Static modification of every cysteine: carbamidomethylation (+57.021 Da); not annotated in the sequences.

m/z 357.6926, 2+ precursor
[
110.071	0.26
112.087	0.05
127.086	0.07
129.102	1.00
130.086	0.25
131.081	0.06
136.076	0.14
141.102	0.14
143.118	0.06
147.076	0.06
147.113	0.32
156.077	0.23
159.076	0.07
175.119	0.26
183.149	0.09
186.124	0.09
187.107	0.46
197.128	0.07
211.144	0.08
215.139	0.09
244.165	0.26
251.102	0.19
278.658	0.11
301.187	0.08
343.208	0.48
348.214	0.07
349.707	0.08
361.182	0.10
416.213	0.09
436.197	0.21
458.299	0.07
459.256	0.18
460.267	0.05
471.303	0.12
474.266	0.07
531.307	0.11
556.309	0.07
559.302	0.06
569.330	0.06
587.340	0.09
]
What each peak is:
m/z 147.113: y1 +K
m/z 459.256: y5
m/z 556.309: y6 +P
m/z 278.658: y6^2+
m/z 159.076: b2 +TG
m/z 129.102: y1-H2O
m/z 130.086: y1-NH3
m/z 186.124: y2-H2O
m/z 187.107: y2-NH3
m/z 131.081: a2
ID: TGPPGTGK 45%
Neutral mass: 713.371 Da

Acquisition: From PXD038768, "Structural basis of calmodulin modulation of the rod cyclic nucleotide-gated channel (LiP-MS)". The sample derives from Bos taurus. Limited proteolysis coupled to mass spectrometry (LiP-MS) was used to map structural changes in the rod cyclic nucleotide-gated channel when it binds calmodulin, directly in native bovine rod outer segment membranes. Membrane suspensions were incubated with increasing amounts of calmodulin (0-3 ug) and briefly digested with proteinase K (LiP), or mock-treated with water as trypsin-only controls, in quadruplicates. Rod outer segments in LiP buffer, calmodulin titration, 5 min proteinase K or water, boiled, deoxycholate, TCEP/iodoacetamide, trypsin/Lys-C, C18 cleanup; Easy-nLC 1200 C18 120 min gradient, Orbitrap Exploris 480, 41-window DIA; pooled DDA for library. Sample conditions: material: rod outer segment membranes. Peptides were generated by digestion with trypsin. Fragmentation by HCD; spectra measured on Orbitrap Exploris 480.